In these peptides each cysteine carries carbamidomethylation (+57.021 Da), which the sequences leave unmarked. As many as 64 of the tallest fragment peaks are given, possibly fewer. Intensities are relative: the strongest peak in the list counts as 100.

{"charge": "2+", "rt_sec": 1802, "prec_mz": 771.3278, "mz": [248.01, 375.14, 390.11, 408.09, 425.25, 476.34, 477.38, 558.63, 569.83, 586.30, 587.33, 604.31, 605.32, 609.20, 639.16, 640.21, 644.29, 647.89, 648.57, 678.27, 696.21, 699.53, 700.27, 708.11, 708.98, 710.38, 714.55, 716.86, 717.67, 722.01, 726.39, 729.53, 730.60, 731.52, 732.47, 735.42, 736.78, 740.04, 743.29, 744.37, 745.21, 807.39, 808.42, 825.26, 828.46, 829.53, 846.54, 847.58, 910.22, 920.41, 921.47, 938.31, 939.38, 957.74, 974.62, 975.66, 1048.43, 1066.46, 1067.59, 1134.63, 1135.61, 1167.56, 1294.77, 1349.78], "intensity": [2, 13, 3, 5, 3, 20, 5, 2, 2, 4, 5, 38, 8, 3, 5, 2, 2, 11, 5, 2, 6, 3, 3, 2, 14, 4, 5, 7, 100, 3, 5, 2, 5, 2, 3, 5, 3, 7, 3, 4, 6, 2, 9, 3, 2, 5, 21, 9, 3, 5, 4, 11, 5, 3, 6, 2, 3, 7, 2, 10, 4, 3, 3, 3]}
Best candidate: CSCCQEIQTSIR
Confidence: 99%
Close rivals: nothing close
Modified residues: only the fixed ones; Chemical formula: C58H100N20O23S3; Mass error: -1.4 ppm; Share of listed intensity explained: 72%; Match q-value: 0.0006; From protein: Mucin-5AC (A0A8V1A049); Residues: 830-841; Order taken from the database: C1-S2, S10-R12
Fragment matches:
375.14	y3
390.11	b3-H2O
408.09	b3
476.34	y4
477.38	y4 M+1
586.30	y5-H2O
587.33	y5-NH3
604.31	y5
605.32	y5 M+1
647.89	y10++
678.27	b5-H2O
696.21	b5
699.53	y6-H2O
717.67	y6
807.39	b6-H2O
825.26	b6
828.46	y7-H2O
829.53	y7-NH3
846.54	y7
847.58	y7 M+1
920.41	b7-H2O
938.31	b7
939.38	b7 M+1
974.62	y8
975.66	y8 M+1
1048.43	b8-H2O
1066.46	b8
1067.59	b8 M+1
1134.63	y9
1135.61	y9 M+1
1167.56	b9
1294.77	y10

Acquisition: Sampled organism(s): Gallus gallus. The protease used was trypsin. Source instrument: LTQ Orbitrap Velos. The fragment scans are low resolution (about ±0.5 m/z).